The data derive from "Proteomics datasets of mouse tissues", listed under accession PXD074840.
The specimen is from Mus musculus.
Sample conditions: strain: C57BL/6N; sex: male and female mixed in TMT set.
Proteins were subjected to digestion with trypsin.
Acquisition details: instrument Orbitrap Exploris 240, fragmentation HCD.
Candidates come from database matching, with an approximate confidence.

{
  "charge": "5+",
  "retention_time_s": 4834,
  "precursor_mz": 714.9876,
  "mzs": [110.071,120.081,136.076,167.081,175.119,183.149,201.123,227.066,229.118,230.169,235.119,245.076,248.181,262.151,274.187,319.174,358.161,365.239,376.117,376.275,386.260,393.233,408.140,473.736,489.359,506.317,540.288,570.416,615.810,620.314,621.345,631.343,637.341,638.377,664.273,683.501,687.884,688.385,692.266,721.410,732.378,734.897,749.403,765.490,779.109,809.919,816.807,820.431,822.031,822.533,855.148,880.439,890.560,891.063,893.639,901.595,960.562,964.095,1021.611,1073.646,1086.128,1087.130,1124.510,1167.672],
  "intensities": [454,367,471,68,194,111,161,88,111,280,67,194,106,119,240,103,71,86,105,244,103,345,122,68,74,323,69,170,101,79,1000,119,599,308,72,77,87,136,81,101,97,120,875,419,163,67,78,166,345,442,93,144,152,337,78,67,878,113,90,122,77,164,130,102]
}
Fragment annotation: 110.07 immonium H, 120.08 immonium F, 136.08 immonium Y, 175.12 y1+, 201.12 LD-CO internal, 227.07 ED-H2O internal, 229.12 LD internal, 230.17 cleaved tag, 235.12 PH internal, 245.08 ED internal, 274.19 y2+, 319.17 y5++, 358.16 EDL internal, 365.24 a1+, 376.12 MED internal, 393.23 b1+, 408.14 YED internal, 506.32 b2+, 540.29 y4+, 570.42 IVK(tmt) internal, 620.31 y5-NH3+, 621.35 b3+, 637.34 y5+, 683.50 IVK(tmt)L internal, 721.41 a4+, 732.38 b4-NH3+, 749.40 b4+, 765.49 y11++, 822.03 y12++, 822.53 y12++ 13C, 880.44 b5+, 890.56 y13++, 960.56 y8+, 964.10 y14++, 1021.61 y15++, 1073.65 y9+, 1086.13 y16++, 1124.51 b7+, 1167.67 y17++
Plausible peptides:
- (tmt)-YLDQMEDLYEDFHIVK(tmt)LPLLPHEVR 99%
PTMs: a TMT 6/10/11-plex tag on the N-terminus and a TMT 6/10/11-plex tag on K16; Calculated monoisotopic mass: 3569.8998 Da; Precursor mass error: +0.5 ppm; Bond coverage: 19 of 24; Species: Mus musculus; Precursor neutral mass: 3569.902 Da; Stretches of unproven order: E6-D7, V15-K16, P18-L20, H22-E23